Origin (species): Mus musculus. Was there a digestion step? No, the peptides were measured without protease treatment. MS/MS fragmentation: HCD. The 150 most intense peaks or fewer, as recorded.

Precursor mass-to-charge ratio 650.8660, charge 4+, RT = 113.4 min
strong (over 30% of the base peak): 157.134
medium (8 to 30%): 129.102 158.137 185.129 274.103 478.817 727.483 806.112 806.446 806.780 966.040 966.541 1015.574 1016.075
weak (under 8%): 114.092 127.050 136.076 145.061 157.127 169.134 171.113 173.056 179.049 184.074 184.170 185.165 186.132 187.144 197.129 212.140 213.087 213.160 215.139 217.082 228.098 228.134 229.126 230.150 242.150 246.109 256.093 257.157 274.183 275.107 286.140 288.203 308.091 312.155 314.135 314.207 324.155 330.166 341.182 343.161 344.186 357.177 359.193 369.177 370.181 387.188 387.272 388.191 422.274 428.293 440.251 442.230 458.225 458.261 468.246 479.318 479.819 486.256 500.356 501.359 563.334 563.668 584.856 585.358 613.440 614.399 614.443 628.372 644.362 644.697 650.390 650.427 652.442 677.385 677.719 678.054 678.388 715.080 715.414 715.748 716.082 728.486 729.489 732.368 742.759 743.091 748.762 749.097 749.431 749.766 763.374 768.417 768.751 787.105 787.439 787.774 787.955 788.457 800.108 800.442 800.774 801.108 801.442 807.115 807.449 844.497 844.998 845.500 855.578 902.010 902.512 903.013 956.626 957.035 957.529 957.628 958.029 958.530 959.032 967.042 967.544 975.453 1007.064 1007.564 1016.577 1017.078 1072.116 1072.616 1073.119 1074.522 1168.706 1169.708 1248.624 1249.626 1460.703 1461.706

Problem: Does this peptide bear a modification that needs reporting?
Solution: None to report.

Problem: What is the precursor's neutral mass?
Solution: A neutral mass of 2599.435 Da follows from (m/z − 1.00728) × 4.

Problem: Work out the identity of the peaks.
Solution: y2 +RL at 288.203; y3 +V at 387.272; y4 +L at 500.356; y5 +L at 613.440; y6 +N at 727.483; y7 +K at 855.578; y7^2 at 428.293; y8 +T at 956.626; y8^2 at 478.817; y10 +PD at 1168.706; y10^2 at 584.856; y11^2 +S at 628.372; y13^2 +RY at 787.955; y14^2 +I at 844.497; y14^3 at 563.334; y15^2 +D at 902.010; y16^2 +Q at 966.040; y16^3 at 644.362; y17^2 +V at 1015.574; y17^3 at 677.385; y18^2 +L at 1072.116; y18^3 at 715.080; y19^3 +T at 748.762; y20^3 +D at 787.105; y21^3 +G at 806.112; b2 +AI at 185.129; b3 +G at 242.150; b4 +D at 357.177; b5 +T at 458.225; y1-18 at 114.092; y16-18^2 at 957.035; y16-17^2 at 957.529; y17-17^2 at 1007.064; a2 at 157.134; int. GD-28 at 145.061; int. IG at 171.113; int. GD at 173.056; int. LV-28 at 185.165; int. TL-28 at 187.144; int. TL-18 at 197.129; int. TK-18 at 212.140; int. PD at 213.087; int. LV at 213.160; int. TL at 215.139; int. DT at 217.082; int. VQ at 228.134; int. TK at 230.150; int. GDT-18 at 256.093; int. GDT at 274.103; int. IGD at 286.140; int. DTL-18 at 312.155; int. PDT at 314.135; int. TLV at 314.207; int. DTL at 330.166; int. VQD at 343.161; int. IGDT at 387.188; int. PDTK at 442.230; imm(Y) at 136.076; a2+i at 158.137; b2+i at 186.132; int. GDT+i at 275.107; int. IGDT+i at 388.191; y8^2+i at 479.318; y8^2+2i at 479.819; y4+i at 501.359; y14^3+i at 563.668; y10^2+i at 585.358; y5+i at 614.443; y16^3+i at 644.697; y17^3+i at 677.719; y17^3+2i at 678.054; y17^3+3i at 678.388; y18^3+i at 715.414; y18^3+2i at 715.748; y18^3+3i at 716.082; y6+i at 728.486; y6+2i at 729.489; y19^3+i at 749.097; y19^3+2i at 749.431; y19^3+3i at 749.766; y20^3+i at 787.439; y20^3+2i at 787.774; y13^2+i at 788.457; y21^3+i at 806.446; y21^3+2i at 806.780; y21^3+3i at 807.115; y14^2+i at 844.998; y14^2+2i at 845.500; y15^2+i at 902.512; y15^2+2i at 903.013; y8+i at 957.628; y16-17^2+i at 958.029; y16-17^2+2i at 958.530; y16-17^2+3i at 959.032; y16^2+i at 966.541; y16^2+2i at 967.042; y16^2+3i at 967.544; y17-17^2+i at 1007.564; y17^2+i at 1016.075; y17^2+2i at 1016.577; y17^2+3i at 1017.078; y18^2+i at 1072.616; y18^2+2i at 1073.119; y10+i at 1169.708

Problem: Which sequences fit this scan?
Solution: AIGDTLVQDIRYSPDTKNLLVRL, very high, 99%

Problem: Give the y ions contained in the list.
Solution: y2, y3, y4, y5, y6, y7, y8, y10, y11, y13, y14, y15, y16, y17, y18, y19, y20 and y21.

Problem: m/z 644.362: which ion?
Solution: For m/z 644.362, the assignment is y16^3: the last 16 residues (QDIRYSPDTKNLLVRL), charge 3+.

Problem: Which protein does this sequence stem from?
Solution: Phenazine biosynthesis-like domain-containing protein 2 (Pbld2, Q9CXN7), residues 143 to 165.